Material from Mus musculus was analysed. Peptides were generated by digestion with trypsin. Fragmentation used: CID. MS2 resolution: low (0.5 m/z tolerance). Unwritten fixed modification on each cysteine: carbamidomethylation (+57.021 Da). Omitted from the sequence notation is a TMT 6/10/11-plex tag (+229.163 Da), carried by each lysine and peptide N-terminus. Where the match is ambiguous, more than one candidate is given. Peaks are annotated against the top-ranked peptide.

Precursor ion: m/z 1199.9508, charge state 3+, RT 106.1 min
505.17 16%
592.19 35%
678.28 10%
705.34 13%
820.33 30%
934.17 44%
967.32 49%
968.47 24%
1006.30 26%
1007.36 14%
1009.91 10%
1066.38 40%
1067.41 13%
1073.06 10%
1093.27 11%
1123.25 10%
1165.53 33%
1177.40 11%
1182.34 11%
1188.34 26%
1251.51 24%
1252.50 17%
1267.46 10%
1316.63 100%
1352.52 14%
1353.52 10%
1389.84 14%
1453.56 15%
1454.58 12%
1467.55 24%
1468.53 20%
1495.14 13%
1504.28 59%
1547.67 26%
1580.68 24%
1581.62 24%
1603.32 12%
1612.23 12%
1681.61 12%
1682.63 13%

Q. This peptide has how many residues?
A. It contains 28 residues.

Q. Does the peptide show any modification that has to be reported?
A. None to report.

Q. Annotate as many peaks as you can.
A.
* 505.17 = y2
* 592.19 = y3
* 678.28 = b3
* 705.34 = y4
* 820.33 = y5
* 934.17 = b15²⁺
* 967.32 = y6
* 968.47 = y6 13C
* 1006.30 = b6
* 1007.36 = b6 13C
* 1009.91 = y16²⁺
* 1066.38 = y7
* 1067.41 = y7 13C
* 1073.06 = b17²⁺
* 1093.27 = b7
* 1123.25 = b18²⁺
* 1177.40 = y8-NH3
* 1251.51 = y9
* 1252.50 = y9 13C
* 1267.46 = b9
* 1316.63 = b22²⁺
* 1352.52 = y10
* 1353.52 = y10 13C
* 1389.84 = b23²⁺
* 1453.56 = y11
* 1454.58 = y11 13C
* 1467.55 = b11
* 1468.53 = b11 13C
* 1547.67 = b26²⁺
* 1580.68 = b12
* 1581.62 = b12 13C
* 1603.32 = y27²⁺
* 1612.23 = b27²⁺
* 1681.61 = b13
* 1682.63 = b13 13C

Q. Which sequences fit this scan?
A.
  YWVNTLSSSSLLTNADYTTGQVFDLSEK (secure)

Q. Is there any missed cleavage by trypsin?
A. None were missed.

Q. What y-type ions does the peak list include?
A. y2, y3, y4, y5, y6, y7, y9, y10, y11, y16 and y27.

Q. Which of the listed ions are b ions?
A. b3, b6, b7, b9, b11, b12, b13, b15, b17, b18, b22, b23, b26 and b27.